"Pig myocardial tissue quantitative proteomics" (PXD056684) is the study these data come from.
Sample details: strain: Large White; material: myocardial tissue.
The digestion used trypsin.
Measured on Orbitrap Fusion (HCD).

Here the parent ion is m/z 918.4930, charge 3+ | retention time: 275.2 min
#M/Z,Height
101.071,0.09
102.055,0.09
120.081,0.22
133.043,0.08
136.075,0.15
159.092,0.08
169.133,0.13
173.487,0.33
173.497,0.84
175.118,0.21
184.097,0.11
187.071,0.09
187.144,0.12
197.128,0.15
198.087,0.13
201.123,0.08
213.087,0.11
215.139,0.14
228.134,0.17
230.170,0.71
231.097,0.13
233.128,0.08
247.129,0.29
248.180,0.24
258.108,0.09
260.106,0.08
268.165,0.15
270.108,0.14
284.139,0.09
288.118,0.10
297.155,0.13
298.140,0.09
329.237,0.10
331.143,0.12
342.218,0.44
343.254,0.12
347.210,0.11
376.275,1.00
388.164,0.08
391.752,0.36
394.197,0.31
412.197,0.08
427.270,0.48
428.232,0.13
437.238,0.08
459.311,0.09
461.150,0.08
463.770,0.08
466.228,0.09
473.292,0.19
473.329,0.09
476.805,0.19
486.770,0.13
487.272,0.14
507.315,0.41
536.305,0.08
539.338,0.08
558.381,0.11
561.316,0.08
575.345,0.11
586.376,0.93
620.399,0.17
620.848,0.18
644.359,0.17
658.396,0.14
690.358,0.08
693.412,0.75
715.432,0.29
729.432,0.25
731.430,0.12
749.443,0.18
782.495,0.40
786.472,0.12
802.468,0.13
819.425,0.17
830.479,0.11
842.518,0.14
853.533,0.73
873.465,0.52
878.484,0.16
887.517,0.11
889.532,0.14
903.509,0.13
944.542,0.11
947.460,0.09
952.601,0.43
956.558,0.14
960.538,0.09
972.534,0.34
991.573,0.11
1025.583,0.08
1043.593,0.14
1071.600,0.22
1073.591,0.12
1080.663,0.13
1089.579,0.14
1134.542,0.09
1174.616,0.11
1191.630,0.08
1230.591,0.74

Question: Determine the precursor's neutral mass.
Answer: 2752.457 Da, which is the difference m/z − 1.00728 multiplied by 3.

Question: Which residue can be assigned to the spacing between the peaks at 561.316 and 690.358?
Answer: Gap of 129.042 observed, consistent with residue mass 129.043 for glutamate (E).

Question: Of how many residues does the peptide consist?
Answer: 22 residues in total.

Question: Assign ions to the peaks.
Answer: 175.118 -> y1 +R, 561.316 -> y4 +LC[Carbamidomethyl]L, 690.358 -> y5 +E, 947.460 -> y7 +QE, 1230.591 -> y9 +PW, 473.292 -> b3 +[TMT6plex]-SVG, 586.376 -> b4 +L, 782.495 -> b6 +PV, 853.533 -> b7 +A, 952.601 -> b8 +V, 1080.663 -> b9 +Q, 558.381 -> a4, 268.165 -> int. GLP, 331.143 -> int. C[Carbamidomethyl]VA, 388.164 -> int. VQC[Carbamidomethyl], 412.197 -> int. PWQ, 101.071 -> imm Q, 102.055 -> imm E, 133.043 -> imm C(cam), 159.092 -> imm W, 230.170 -> cleaved tag

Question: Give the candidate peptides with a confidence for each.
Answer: [TMT6plex]-SVGLPVAVQC[Carbamidomethyl]VALPWQEELC[Carbamidomethyl]LR (prob. 0.99)
Another precursor seems to contribute: [TMT6plex]-WLDTQVVLAMPYDTPVPGYK[TMT6plex]/3 at m/z 917.83, with 376.275 -> y1, 539.338 -> y2, 644.359 -> b3, 693.412 -> y4, 873.465 -> b5, 889.532 -> y6, 972.534 -> b6, 1071.600 -> b7